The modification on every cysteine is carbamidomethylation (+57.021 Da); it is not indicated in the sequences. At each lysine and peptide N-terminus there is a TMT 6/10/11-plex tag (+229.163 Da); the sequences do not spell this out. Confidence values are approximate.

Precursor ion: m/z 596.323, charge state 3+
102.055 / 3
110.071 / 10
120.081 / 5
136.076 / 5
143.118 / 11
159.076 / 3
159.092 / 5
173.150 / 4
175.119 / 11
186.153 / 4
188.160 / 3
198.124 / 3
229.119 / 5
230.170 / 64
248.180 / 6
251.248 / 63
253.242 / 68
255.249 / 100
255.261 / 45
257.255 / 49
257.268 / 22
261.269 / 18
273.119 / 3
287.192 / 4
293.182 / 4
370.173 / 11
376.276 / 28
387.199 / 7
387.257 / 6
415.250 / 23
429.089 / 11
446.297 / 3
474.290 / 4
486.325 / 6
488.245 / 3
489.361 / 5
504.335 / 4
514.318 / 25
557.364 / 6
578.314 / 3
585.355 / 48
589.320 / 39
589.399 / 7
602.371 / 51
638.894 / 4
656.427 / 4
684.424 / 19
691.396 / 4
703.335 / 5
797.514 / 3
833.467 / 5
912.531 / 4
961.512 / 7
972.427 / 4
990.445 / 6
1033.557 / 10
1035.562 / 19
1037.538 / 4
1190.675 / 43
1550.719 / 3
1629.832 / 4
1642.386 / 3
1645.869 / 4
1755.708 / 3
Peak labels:
175.119,y1
387.199,y3
488.245,y4
703.335,y6
990.445,y9
287.192,b1
415.250,b2
514.318,b3
585.355,b4
684.424,b5
797.514,b6
912.531,b7
273.119,y2-NH3
370.173,y3-NH3
972.427,y9-H2O
387.257,a2
486.325,a3
557.364,a4
656.427,a5
230.170,tag ion
Proposed sequence: GQVAVLDATNTTPDR
Match probability: 0.99
Modified residues: only the fixed ones
Elemental formula: C72[13C]4H128N21[15N]O27
Theoretical neutral mass: 1785.9424 Da
Share of listed intensity explained: 27%
Bond coverage: 11 of 14
Order not shown by the fragments: A8-T9, N10-T11, P13-D14

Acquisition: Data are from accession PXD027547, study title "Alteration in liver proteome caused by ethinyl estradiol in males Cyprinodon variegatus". Species: Cyprinodon variegatus. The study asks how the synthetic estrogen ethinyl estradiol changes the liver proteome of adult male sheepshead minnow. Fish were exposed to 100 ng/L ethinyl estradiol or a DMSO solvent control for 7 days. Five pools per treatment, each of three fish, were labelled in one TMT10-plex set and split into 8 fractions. Experimental condition: run type: fraction series; material: liver; sex: male; TMT mix: 5 ethinyl estradiol 100 ng/L pools and 5 solvent control (DMSO) pools; time: 7 days exposure. Proteins were subjected to digestion with trypsin. The peptides were measured on LTQ Orbitrap Elite.